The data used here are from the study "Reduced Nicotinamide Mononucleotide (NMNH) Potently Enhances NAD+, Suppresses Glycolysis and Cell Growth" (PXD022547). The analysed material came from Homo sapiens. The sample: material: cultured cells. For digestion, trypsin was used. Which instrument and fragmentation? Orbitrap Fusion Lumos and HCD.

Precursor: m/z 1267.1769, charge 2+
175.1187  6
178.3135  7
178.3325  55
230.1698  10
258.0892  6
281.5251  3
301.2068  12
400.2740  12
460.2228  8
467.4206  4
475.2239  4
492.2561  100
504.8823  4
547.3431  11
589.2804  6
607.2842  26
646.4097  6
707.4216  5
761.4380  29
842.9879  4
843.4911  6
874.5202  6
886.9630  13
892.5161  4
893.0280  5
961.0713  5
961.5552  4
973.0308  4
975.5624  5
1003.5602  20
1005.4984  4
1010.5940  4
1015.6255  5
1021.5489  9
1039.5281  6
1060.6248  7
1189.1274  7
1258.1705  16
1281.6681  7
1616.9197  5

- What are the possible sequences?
  (+229.16)-AVFVDLEPTVIDEIRN(+0.98)GPYR, probability 0.99

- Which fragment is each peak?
  y1 175.1187 | y4 492.2561 | y5 607.2842 | y8 1005.4984 | y15++ 886.9630 | b1 301.2068 | b2 400.2740 | b3 547.3431 | b4 646.4097 | b5 761.4380 | b6 874.5202 | b7 1003.5602 | b16++ 1021.5489 | y4-NH3 475.2239 | precursor-H2O++ 1258.1705 | intact tag 230.1698

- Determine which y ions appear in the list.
  y1, y4, y5, y8 and y15.